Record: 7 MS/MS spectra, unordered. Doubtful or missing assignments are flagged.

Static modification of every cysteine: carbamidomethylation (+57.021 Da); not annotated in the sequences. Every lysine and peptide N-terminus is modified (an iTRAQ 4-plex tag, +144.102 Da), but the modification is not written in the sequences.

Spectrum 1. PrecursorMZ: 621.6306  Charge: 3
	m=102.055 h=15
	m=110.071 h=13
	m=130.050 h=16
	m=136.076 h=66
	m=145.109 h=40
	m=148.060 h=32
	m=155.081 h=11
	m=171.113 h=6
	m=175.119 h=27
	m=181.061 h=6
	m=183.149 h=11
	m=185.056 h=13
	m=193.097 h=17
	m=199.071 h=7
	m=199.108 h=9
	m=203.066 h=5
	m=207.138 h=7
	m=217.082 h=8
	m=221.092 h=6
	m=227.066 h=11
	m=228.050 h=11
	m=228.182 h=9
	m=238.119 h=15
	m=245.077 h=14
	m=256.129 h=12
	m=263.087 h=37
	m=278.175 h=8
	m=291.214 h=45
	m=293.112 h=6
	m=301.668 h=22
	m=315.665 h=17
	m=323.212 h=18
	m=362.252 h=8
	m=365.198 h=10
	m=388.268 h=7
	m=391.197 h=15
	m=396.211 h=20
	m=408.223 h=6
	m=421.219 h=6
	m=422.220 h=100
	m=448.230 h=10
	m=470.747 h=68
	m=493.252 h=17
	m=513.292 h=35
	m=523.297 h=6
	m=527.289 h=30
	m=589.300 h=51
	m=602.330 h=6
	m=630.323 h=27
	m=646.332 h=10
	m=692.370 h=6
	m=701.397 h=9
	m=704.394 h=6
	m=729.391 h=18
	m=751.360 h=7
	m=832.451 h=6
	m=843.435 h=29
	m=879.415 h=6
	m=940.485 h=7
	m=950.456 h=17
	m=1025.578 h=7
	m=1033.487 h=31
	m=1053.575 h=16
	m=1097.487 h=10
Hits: unidentified

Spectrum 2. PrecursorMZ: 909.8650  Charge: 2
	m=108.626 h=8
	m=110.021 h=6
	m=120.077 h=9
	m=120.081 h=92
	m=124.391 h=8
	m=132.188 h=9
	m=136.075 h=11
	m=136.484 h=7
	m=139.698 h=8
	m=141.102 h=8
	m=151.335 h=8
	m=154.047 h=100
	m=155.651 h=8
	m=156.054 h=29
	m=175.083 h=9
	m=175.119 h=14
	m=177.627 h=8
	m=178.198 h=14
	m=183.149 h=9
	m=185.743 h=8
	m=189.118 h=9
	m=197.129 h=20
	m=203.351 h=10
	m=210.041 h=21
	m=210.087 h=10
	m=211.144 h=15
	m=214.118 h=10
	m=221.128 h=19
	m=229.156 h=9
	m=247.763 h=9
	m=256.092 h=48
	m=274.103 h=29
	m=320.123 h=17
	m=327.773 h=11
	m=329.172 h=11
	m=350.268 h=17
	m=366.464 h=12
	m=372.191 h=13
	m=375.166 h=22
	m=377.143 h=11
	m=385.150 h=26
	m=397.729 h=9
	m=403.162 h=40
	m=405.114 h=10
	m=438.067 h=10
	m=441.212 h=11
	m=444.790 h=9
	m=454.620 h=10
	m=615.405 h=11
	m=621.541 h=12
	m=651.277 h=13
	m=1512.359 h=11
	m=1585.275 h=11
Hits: none found

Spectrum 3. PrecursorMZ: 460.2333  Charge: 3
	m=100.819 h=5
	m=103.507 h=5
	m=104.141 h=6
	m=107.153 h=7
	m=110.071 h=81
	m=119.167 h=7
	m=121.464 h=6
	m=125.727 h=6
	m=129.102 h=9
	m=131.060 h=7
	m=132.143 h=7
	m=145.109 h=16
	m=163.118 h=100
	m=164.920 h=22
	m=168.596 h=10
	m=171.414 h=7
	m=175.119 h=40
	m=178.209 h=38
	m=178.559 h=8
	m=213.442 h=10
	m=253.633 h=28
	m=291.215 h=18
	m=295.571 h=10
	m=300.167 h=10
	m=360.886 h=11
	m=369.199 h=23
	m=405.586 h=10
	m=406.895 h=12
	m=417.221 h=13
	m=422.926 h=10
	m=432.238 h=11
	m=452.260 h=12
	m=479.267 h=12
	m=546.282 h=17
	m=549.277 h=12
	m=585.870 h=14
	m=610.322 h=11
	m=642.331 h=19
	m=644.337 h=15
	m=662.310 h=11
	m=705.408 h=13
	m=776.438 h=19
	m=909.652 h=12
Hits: unknown

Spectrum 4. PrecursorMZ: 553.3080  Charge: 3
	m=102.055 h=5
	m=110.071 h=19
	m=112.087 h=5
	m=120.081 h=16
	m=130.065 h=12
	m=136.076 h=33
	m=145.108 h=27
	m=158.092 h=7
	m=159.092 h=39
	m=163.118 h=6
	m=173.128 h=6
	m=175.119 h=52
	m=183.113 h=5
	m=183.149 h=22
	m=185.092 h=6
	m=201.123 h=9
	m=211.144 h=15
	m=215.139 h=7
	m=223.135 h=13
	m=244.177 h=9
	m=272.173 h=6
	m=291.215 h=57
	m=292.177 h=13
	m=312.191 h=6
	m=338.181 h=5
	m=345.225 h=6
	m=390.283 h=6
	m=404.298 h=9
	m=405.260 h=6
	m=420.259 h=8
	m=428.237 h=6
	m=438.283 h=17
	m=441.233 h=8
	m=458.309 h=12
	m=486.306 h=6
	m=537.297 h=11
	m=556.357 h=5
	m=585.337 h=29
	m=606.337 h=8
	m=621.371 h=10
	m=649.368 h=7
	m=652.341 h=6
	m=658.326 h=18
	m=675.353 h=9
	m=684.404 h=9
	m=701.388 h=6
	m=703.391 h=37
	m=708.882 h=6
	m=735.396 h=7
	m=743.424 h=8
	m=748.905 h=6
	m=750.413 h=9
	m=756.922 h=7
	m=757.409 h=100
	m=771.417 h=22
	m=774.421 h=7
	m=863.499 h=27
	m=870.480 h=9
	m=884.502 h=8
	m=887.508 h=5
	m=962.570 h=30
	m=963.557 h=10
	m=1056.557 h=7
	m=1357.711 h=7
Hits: unknown

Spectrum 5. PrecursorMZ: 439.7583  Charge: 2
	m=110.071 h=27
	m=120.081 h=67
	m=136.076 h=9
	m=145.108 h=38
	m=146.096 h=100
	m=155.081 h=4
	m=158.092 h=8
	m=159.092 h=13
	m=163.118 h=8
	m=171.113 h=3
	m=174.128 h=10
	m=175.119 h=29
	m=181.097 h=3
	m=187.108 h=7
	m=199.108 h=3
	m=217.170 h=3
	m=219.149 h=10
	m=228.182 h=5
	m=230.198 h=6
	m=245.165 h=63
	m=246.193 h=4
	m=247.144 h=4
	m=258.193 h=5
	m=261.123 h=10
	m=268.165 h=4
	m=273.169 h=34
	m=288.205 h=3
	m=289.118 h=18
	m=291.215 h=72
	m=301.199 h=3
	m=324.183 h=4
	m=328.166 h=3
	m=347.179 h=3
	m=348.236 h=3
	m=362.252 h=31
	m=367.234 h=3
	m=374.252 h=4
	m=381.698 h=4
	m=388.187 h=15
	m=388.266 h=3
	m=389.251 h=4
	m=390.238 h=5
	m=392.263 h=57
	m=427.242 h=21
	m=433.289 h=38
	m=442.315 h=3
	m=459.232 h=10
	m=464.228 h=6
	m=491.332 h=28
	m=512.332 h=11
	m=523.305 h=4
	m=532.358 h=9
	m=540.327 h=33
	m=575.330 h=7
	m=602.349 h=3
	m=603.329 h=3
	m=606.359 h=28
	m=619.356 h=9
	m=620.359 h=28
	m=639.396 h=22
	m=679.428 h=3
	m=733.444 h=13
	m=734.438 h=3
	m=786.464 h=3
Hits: unknown

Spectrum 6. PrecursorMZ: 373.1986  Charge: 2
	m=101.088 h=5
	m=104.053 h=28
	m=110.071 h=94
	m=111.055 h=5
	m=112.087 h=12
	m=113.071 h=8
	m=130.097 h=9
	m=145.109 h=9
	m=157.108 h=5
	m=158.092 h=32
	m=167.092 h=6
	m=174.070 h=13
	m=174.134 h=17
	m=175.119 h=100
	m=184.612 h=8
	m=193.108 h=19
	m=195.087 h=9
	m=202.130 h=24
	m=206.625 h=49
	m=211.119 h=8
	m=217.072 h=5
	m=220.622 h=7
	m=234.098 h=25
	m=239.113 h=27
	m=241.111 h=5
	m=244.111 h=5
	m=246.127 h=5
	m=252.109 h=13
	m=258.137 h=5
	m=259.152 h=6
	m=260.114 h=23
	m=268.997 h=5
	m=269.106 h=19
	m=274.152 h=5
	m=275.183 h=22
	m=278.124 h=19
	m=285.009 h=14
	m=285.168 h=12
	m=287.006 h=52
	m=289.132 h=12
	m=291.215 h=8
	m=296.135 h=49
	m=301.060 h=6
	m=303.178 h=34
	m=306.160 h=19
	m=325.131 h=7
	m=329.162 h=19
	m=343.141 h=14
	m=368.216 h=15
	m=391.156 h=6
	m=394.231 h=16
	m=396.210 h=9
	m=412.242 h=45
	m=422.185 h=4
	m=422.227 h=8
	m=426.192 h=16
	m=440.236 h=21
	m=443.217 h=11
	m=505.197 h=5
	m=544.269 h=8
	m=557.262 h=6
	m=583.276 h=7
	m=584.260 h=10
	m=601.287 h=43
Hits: no confident match

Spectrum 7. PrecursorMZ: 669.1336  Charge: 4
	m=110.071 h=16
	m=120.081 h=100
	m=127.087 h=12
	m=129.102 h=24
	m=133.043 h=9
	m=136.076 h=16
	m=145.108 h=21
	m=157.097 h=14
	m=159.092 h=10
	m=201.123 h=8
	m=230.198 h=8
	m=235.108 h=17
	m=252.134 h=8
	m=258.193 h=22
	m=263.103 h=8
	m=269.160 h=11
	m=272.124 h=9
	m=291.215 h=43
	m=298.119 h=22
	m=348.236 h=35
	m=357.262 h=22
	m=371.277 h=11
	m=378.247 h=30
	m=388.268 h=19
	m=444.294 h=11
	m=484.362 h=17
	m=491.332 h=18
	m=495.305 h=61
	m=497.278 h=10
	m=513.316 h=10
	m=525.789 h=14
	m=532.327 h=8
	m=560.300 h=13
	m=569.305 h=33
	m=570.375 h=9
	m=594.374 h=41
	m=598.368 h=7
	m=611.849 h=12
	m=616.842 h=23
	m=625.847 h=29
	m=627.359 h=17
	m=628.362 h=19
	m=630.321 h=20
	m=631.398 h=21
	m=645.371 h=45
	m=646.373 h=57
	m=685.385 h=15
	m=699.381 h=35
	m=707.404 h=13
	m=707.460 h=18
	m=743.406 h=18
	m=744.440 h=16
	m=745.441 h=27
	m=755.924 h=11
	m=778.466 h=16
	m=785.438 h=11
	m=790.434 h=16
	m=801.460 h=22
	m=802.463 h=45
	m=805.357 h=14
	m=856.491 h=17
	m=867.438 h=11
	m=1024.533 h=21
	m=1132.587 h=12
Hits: none found

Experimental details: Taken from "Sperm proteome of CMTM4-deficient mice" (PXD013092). The sample analysed here came from Mus musculus. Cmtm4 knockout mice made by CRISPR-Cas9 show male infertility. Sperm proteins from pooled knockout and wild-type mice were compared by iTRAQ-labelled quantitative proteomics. Experimental condition: material: sperm; itraq mix: Cmtm4 knockout and wild type. Digested with trypsin. Acquired on Q Exactive.